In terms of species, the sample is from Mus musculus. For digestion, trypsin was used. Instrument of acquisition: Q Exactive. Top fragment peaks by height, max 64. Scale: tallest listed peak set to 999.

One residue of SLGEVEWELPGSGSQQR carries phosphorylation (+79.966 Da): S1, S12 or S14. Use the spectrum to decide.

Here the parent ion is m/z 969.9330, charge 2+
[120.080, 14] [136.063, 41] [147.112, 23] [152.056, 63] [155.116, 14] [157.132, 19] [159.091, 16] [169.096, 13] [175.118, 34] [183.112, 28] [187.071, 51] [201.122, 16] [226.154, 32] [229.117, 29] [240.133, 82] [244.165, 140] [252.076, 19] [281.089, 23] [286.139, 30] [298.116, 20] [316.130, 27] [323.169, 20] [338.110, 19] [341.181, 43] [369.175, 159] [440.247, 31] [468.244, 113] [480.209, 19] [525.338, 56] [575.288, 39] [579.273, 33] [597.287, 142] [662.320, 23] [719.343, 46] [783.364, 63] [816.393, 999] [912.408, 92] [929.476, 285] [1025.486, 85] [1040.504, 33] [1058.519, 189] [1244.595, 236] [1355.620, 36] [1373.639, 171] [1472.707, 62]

What is seen for y8 at 816.393, y9 at 929.476 and y11 at 1244.595 fits S1 and does not fit S12. Agreement with y8 at 816.393, y9 at 929.476 and y11 at 1244.595 is found for S1 but not for S14. Modified at S1: S(ph)LGEVEWELPGSGSQQR.

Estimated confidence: confident, 99%
Fragment assignments:
- 175.118: y1
- 575.288: y5
- 662.320: y6
- 719.343: y7
- 816.393: y8
- 929.476: y9
- 1058.519: y10
- 1244.595: y11
- 1373.639: y12
- 1472.707: y13
- 281.089: b2
- 338.110: b3
- 1040.504: y10-18
- 1355.620: y12-18
- 183.112: b2-98
- 240.133: b3-98
- 369.175: b4-98
- 468.244: b5-98
- 597.287: b6-98
- 783.364: b7-98
- 912.408: b8-98
- 1025.486: b9-98
- 187.071: int. GE
- 201.122: int. EV-28
- 229.117: int. EV
- 286.139: int. GEV
- 298.116: int. EW-18
- 316.130: int. EW
- 159.091: immonium W